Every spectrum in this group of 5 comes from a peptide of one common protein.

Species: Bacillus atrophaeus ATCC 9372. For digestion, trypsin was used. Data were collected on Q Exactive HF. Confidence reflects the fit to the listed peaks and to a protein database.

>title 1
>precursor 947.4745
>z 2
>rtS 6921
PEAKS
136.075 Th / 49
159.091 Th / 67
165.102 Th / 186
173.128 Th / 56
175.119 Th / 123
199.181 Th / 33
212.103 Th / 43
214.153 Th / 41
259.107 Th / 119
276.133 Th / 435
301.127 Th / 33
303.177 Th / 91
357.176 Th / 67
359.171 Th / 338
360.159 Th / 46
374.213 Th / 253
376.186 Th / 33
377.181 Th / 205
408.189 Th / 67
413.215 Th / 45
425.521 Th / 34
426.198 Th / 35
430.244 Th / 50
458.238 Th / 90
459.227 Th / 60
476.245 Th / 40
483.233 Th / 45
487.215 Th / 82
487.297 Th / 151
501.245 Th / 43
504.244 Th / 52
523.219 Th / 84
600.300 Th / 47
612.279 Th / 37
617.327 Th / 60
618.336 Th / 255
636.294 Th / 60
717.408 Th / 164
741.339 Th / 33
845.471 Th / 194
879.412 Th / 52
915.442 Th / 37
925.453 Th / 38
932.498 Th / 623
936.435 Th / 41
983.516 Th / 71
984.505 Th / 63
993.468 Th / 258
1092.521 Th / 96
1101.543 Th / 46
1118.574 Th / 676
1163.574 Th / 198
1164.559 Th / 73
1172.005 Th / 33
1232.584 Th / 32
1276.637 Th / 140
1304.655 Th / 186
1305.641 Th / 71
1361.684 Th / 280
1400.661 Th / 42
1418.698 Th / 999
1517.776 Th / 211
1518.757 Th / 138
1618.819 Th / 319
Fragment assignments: 175.119 y1 +R, 303.177 y2 +Q, 374.213 y3 +A, 487.297 y4 +L, 618.336 y5 +M, 717.408 y6 +V, 845.471 y7 +Q, 932.498 y8 +S, 1118.574 y9 +W, 1304.655 y10 +W, 1361.684 y11 +G, 1418.698 y12 +G, 1517.776 y13 +V, 1618.819 y14 +T, 276.133 b2 +FQ, 377.181 b3 +T, 476.245 b4 +V, 1101.543 y9-NH3, 259.107 b2-NH3, 359.171 b3-H2O, 360.159 b3-NH3, 458.238 b4-H2O, 459.227 b4-NH3, 301.127 GGW internal, 501.245 WSQV internal, 159.091 imm W
Potential peptides:
1. FQTVGGWWSQVMLAQR, very strong
Apparently also in the isolation window: QIDFLLAVGGGSVIDC(cam)TK (2+), giving 357.176 b3, 408.189 y3, 504.244 b4, 523.219 y4, 617.327 b5, 993.468 y10, 1163.574 y12

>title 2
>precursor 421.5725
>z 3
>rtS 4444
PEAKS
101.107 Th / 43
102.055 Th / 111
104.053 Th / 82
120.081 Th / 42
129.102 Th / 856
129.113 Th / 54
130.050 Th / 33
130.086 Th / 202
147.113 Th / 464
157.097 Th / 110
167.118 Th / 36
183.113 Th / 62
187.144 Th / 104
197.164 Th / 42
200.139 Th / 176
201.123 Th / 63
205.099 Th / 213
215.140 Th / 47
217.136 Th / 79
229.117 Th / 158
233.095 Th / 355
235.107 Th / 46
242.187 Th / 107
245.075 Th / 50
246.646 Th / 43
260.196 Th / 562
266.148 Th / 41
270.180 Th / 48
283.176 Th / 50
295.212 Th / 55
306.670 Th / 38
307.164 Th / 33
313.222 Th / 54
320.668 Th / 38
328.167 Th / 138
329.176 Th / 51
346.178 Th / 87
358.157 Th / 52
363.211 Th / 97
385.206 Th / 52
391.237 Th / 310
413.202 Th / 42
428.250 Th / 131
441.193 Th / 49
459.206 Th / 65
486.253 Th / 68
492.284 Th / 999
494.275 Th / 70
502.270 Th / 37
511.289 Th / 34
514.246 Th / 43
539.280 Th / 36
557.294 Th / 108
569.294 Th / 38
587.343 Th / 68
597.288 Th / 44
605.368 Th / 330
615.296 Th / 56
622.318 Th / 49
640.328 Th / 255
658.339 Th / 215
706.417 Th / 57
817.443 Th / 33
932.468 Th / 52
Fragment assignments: 147.113 y1 +K, 260.196 y2 +L, 391.237 y3 +M, 492.284 y4 +T, 246.646 y4²⁺, 605.368 y5 +L, 706.417 y6 +T, 200.139 b2 +AK, 313.222 b3 +L, 428.250 b4 +D, 557.294 b5 +E, 658.339 b6 +T, 129.102 y1-H2O, 130.086 y1-NH3, 242.187 y2-H2O, 817.443 y7-H2O, 932.468 y8-H2O, 183.113 b2-NH3, 295.212 b3-H2O, 539.280 b5-H2O, 640.328 b6-H2O, 320.668 b6-H2O²⁺, 187.144 TL-CO internal, 201.123 LD-CO internal, 205.099 TM-CO internal, 215.140 TL internal, 229.117 LD internal, 233.095 TM internal, 245.075 DE internal, 328.167 LTM-H2O internal, 346.178 LTM internal, 358.157 LDE internal, 459.206 LDET internal, 486.253 KLDE internal, 101.107 imm K, 102.055 imm E, 104.053 imm M
Potential peptides:
1. AKLDETLTMLK, very strong

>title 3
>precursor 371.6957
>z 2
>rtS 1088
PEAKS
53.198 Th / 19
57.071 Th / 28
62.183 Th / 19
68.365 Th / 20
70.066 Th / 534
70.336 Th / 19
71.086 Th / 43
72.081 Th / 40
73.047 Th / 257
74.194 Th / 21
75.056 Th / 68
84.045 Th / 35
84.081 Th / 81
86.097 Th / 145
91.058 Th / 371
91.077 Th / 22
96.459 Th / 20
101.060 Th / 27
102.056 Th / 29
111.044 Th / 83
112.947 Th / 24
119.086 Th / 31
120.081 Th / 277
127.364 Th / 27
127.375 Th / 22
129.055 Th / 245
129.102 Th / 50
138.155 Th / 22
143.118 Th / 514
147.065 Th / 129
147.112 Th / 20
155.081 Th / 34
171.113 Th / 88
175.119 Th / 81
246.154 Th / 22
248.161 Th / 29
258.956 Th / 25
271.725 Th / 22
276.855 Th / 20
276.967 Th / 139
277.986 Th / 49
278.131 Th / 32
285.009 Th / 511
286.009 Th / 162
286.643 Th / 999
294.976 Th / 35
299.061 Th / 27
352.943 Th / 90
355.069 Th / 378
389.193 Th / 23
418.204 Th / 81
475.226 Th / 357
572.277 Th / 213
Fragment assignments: 175.119 y1 +R, 418.204 y3 +NE, 475.226 y4 +G, 572.277 y5 +P, 286.643 y5²⁺, 171.113 b2 +GI, 278.131 y5-NH3²⁺, 143.118 a2, 155.081 PG internal, 70.066 imm P, 84.045 imm E-H2O, 86.097 imm L/I, 102.056 imm E
Potential peptides:
1. GIPGNER, strong

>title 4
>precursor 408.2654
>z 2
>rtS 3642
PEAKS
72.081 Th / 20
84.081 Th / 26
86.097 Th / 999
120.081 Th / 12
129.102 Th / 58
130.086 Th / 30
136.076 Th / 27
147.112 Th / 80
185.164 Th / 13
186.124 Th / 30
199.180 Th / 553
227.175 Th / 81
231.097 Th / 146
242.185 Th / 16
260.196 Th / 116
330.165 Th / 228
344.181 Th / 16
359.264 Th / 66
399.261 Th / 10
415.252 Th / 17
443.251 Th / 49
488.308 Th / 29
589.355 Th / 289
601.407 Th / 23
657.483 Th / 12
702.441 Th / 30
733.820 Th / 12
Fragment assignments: 147.112 y1 +K, 260.196 y2 +I, 359.264 y3 +V, 488.308 y4 +E, 589.355 y5 +T, 702.441 y6 +I, 227.175 b2 +LI, 129.102 y1-H2O, 130.086 y1-NH3, 242.185 y2-H2O, 199.180 a2, 399.261 parent-H2O²⁺, 231.097 TE internal, 330.165 TEV internal, 344.181 ITE internal, 443.251 ITEV internal, 72.081 imm V, 84.081 imm K-NH3, 86.097 imm L/I
Potential peptides:
1. LITEVIK, very strong

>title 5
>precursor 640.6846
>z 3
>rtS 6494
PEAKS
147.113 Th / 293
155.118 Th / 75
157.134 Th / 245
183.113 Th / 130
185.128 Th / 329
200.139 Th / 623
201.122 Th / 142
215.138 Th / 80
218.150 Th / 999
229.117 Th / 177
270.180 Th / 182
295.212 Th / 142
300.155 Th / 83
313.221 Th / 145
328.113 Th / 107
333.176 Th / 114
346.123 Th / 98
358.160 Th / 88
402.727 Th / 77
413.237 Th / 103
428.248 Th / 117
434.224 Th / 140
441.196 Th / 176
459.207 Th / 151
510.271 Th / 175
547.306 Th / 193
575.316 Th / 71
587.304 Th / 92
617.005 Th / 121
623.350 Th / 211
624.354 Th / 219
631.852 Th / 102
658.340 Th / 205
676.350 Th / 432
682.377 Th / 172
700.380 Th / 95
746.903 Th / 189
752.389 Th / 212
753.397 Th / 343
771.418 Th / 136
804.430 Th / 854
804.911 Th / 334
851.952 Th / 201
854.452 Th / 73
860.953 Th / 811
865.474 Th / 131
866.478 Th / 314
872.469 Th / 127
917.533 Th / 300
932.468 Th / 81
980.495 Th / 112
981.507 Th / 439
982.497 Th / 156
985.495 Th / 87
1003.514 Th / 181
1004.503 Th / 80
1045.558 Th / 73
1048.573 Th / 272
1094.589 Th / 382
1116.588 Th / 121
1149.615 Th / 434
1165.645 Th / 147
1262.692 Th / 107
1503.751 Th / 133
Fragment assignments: 147.113 y1 +K, 218.150 y2 +A, 333.176 y3 +D, 434.224 y4 +T, 547.306 y5 +L, 676.350 y6 +E, 402.727 y7²⁺ +K, 917.533 y8 +L, 1048.573 y9 +M, 1149.615 y10 +T, 575.316 y10²⁺, 1262.692 y11 +L, 631.852 y11²⁺, 682.377 y12²⁺ +T, 746.903 y13²⁺ +E, 860.953 y15²⁺ +LD, 617.005 y16³⁺ +K, 200.139 b2 +AK, 313.221 b3 +L, 428.248 b4 +D, 658.340 b6 +ET, 771.418 b7 +L, 872.469 b8 +T, 1003.514 b9 +M, 1116.588 b10 +L, 851.952 b15²⁺, 201.122 y2-NH3, 623.350 y11-NH3²⁺, 183.113 b2-NH3, 295.212 b3-H2O, 854.452 b8-H2O, 985.495 b9-H2O, 215.138 TL internal, 229.117 LD internal, 328.113 DET-H2O internal, 346.123 DET internal, 358.160 LDE internal, 459.207 LDET internal
Potential peptides:
1. AKLDETLTMLKELTDAK, very strong

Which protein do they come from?
YsdC (BATR1942_12190, A0ABN3ZCD1).

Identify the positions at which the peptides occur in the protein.
AKLDETLTMLK (2-12), AKLDETLTMLKELTDAK (2-18), GIPGNER (19-25), FQTVGGWWSQVMLAQR (87-102), LITEVIK (342-348).

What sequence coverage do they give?
They account for 47 of the protein's 361 residues (13%).